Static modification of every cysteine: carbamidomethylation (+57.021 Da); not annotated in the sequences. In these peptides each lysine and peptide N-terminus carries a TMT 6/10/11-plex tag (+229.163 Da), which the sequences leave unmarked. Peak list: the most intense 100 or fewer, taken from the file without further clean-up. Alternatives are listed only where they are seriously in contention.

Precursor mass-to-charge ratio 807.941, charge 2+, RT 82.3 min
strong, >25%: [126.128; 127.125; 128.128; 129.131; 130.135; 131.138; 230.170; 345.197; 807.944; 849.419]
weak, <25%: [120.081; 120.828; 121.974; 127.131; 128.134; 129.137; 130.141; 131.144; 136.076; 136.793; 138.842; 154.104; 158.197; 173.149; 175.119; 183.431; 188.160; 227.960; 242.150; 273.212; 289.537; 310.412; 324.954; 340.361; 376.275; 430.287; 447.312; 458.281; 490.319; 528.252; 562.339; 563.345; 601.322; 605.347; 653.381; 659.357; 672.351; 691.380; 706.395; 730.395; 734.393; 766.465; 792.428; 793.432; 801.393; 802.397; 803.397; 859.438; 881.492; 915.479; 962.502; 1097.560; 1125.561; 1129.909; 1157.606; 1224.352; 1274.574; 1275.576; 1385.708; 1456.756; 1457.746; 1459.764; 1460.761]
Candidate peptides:
* DIFEDLYNK: 99%
Modified residues: only the fixed ones
Monoisotopic mass: 1613.8707 Da
Explained intensity: 76%
Bonds covered: 8 of 8
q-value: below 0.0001
Residues whose order the peaks leave open: none
Peak identities: 131.138 reporter ion; 129.131 reporter ion; 230.170 cleaved tag; 128.128 reporter ion; 126.128 reporter ion; 849.419 b5; 345.197 b1; 130.135 reporter ion; 127.125 reporter ion; 807.944 precursor 2+; 376.275 y1; 129.137 reporter ion; 458.281 b2; 766.465 y4; 127.131 reporter ion; 136.076 immonium Y; 430.287 a2; 130.141 reporter ion; 131.144 reporter ion; 490.319 y2; 962.502 b6; 734.393 b4; 653.381 y3; 128.134 reporter ion; 1157.606 y7; 881.492 y5; 605.347 b3; 706.395 a4; 1125.561 b7; 120.081 immonium F

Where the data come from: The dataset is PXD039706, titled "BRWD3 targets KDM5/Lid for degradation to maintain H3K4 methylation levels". The specimen is from Drosophila melanogaster. Sample details: material: embryos; time: 18-24 h after egg laying; extract: anti-HA immunoprecipitation; mixed conditions: BRWD3-HA IP and Oregon-R control IP, 3 replicates each. Digest: trypsin. Peptides were fragmented with HCD and the spectra were recorded on Orbitrap Fusion.